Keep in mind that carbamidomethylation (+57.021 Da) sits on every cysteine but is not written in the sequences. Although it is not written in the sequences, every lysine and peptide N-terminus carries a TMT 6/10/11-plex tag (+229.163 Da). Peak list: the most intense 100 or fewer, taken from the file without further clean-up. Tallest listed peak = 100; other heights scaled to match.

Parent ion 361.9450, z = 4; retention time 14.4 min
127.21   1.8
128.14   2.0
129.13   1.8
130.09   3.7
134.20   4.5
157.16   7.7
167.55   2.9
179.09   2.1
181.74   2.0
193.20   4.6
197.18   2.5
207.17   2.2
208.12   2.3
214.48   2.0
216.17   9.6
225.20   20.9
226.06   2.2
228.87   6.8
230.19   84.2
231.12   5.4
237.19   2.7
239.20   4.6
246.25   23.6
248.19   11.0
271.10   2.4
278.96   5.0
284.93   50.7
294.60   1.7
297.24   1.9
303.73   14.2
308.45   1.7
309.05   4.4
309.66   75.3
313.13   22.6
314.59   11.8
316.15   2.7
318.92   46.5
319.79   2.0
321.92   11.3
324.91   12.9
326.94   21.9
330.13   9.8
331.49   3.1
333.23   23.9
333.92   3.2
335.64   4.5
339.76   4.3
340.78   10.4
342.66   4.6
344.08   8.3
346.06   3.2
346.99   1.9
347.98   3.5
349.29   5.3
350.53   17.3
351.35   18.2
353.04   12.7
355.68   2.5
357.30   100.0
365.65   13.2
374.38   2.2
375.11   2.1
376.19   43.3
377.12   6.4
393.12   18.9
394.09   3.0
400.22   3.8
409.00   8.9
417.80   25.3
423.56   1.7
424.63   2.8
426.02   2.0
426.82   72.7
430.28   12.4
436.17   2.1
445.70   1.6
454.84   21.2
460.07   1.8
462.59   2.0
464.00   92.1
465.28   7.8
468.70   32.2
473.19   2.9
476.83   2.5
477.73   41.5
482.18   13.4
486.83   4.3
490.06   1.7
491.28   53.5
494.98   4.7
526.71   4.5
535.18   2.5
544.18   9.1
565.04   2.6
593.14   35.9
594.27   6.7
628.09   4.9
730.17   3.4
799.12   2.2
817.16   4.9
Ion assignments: 376.19 y1, 246.25 y2 2+, 314.59 y3 2+, 426.82 y5 2+, 284.93 y5 3+, 393.12 b1, 464.00 b2, 593.14 b3, 730.17 b4, 365.65 b4 2+, 409.00 b5 2+, 477.73 b6 2+, 318.92 b6 3+, 417.80 y5-H2O 2+, 482.18 y6-H2O 2+, 468.70 b6-H2O 2+, 436.17 a2, 491.28 y2 or y6 2+, 377.12 y1 13C, 394.09 b1 13C, 594.27 b3 13C
Top candidate: YAEHSHDK, almost certain
Modifications: only the fixed ones | Chemical formula: C58[13C]8H99N15[15N]2O19 | Calculated monoisotopic mass: 1443.7512 Da | Precursor mass error: -0.2 ppm | Bond coverage: 7 of 7 | Precursor neutral mass: 1443.751 Da

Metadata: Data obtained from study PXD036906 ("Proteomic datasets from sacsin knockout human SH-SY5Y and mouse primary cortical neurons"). The sample derives from Mus musculus. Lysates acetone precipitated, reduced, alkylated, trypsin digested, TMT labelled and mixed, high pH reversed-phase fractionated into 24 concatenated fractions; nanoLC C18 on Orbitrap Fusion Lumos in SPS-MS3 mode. Digestion: trypsin. For these spectra the fragmentation method was CID. Fragment tolerance: 0.5 m/z.